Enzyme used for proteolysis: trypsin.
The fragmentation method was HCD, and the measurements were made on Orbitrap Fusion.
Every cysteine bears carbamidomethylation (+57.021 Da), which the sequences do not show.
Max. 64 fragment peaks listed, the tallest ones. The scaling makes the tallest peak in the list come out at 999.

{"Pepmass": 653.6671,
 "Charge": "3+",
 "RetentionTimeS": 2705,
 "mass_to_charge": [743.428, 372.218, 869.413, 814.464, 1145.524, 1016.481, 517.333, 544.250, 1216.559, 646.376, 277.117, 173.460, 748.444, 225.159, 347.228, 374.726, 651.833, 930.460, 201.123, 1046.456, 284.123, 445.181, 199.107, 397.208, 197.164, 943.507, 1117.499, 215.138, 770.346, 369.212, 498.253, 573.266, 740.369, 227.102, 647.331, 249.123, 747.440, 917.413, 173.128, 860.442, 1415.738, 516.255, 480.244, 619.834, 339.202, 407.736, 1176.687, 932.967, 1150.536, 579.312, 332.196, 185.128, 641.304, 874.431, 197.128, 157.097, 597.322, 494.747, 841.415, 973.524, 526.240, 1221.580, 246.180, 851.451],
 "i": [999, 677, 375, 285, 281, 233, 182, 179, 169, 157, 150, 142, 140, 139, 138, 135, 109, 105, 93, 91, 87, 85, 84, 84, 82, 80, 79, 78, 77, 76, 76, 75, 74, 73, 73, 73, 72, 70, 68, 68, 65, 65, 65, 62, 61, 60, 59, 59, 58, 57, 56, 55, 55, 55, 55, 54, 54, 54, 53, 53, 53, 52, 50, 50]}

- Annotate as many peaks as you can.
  {"157.097": "b2", "173.128": "internal-TV-CO", "197.128": "internal-PV", "199.107": "internal-PE-CO", "201.123": "internal-TV", "215.138": "internal-IT", "227.102": "internal-PE", "246.180": "y2", "249.123": "internal-EF-CO", "277.117": "internal-EF", "284.123": "internal-PEG", "347.228": "y3", "372.218": "y7++", "397.208": "internal-PEGI", "407.736": "y8++", "445.181": "internal-GYSH", "498.253": "internal-PEGIT", "516.255": "a5", "517.333": "y5", "526.240": "b5-H2O", "544.250": "b5", "573.266": "b10++", "597.322": "internal-PEGITV", "641.304": "b6", "646.376": "y6", "740.369": "b7", "743.428": "y7", "814.464": "y8", "841.415": "a8", "869.413": "b8", "930.460": "y17++", "943.507": "y9", "1016.481": "b9", "1145.524": "b10", "1216.559": "b11", "1415.738": "y13"}

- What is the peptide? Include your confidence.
  VGYSHPVEFEAPEGITVK [0.99]

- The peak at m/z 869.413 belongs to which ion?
  The signal at m/z 869.413 is annotated b8: the first 8 residues (VGYSHPVE), charge 1+.

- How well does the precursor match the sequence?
  The calculated value is m/z 653.6668, and the resulting error is +0.5 ppm.